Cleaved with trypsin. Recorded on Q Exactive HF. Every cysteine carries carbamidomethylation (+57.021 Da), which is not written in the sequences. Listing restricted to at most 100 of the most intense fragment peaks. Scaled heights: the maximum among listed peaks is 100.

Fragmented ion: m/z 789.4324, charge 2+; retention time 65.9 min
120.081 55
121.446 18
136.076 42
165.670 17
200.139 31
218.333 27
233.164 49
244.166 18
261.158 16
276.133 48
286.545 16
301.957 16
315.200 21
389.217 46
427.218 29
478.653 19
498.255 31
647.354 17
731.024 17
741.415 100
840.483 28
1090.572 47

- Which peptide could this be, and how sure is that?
  IFQVSYVPLTDAPK, 99%

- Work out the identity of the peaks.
  120.081 immonium F; 136.076 immonium Y; 233.164 a2; 244.166 y2; 261.158 b2; 276.133 int FQ; 315.200 y3; 389.217 b3; 427.218 int PLTD; 498.255 int PLTDA; 741.415 y7; 840.483 y8; 1090.572 y10

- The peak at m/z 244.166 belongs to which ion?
  The ion observed at m/z 244.166 is y2. It represents the last 2 residues (PK), charge 1+.

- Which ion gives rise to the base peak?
  The ion at m/z 741.415 is y7, corresponding to the last 7 residues (PLTDAPK), charge 1+.

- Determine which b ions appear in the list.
  b2 and b3.